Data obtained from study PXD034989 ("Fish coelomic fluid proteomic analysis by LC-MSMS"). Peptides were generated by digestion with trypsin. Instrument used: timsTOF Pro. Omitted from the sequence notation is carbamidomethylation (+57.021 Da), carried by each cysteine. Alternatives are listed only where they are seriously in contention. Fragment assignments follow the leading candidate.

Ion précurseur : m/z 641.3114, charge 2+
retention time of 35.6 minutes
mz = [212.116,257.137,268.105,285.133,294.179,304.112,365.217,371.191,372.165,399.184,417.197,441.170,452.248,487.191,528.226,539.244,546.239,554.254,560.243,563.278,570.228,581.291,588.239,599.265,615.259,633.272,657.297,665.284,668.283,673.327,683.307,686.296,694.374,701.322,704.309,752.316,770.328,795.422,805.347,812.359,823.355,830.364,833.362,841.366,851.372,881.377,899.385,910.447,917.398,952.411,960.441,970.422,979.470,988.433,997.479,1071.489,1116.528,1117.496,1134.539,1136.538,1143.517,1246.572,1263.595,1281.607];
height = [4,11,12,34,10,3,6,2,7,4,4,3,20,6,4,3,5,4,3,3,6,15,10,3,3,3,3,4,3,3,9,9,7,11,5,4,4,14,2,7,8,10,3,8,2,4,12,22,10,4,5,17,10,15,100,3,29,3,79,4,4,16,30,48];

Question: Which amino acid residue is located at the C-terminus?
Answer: Lysine, written K.

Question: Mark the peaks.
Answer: 257.137 [a2]; 285.133 [b2]; 294.179 [y2]; 304.112 [int(SDT)]; 365.217 [y3]; 372.165 [b3]; 417.197 [int(SDTI)]; 441.170 [int(HSDT)]; 452.248 [y4]; 487.191 [b4]; 560.243 [a5]; 563.278 [y5-H2O]; 570.228 [b5-H2O]; 581.291 [y5]; 588.239 [b5]; 673.327 [a6]; 683.307 [b6-H2O]; 694.374 [y6]; 701.322 [b6]; 795.422 [y7]; 812.359 [b7-H2O]; 830.364 [b7]; 899.385 [b8-H2O]; 910.447 [y8]; 917.398 [b8]; 960.441 [a9]; 970.422 [b9-H2O]; 979.470 [y9-H2O]; 988.433 [b9]; 997.479 [y9]; 1116.528 [y10-H2O]; 1117.496 [b10-H2O]; 1134.539 [y10]; 1281.607 [parent]

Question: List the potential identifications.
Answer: FHSDTIESAFK - 99%